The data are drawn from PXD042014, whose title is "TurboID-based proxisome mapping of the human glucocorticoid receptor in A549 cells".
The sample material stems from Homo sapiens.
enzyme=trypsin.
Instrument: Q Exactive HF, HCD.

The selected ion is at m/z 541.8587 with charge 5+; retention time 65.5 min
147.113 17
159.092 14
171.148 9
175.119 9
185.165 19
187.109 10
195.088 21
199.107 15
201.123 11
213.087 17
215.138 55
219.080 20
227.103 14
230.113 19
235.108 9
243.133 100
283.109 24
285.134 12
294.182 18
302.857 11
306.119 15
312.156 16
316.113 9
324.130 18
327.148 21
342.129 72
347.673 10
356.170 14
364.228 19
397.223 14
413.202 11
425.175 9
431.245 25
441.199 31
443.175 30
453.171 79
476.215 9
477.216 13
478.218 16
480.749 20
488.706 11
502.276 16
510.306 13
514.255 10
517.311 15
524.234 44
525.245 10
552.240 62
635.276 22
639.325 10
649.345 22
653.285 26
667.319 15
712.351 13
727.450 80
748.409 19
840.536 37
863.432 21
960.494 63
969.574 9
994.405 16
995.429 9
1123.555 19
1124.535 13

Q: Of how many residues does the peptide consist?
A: It has 24 residues.

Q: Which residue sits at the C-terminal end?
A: Lysine, K.

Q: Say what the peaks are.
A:
147.113 y1
195.088 b2
199.107 int. TP
201.123 int. VT
213.087 int. PD
219.080 int. AM[Oxidation]
227.103 int. PE
230.113 int. SAA
285.134 int. HF
294.182 y2
306.119 b3-H2O
312.156 int. PDV
316.113 int. GEE
324.130 b3
327.148 b6++
342.129 int. PED
356.170 int. FAH
425.175 a4
431.245 y3
441.199 int. PEDV
443.175 int. TPED
453.171 b4
480.749 y8++
488.706 b9-H2O++
502.276 y4
552.240 b5
635.276 b6-H2O
649.345 y5
653.285 b6
667.319 int. PDVFAH
748.409 y6
863.432 y7
960.494 y8
994.405 b9
1123.555 y9

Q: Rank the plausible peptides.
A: HGEEVTPEDVLSAAM[Oxidation]YPDVFAHFK
Confidence in the match: very high
Competing matches: none in contention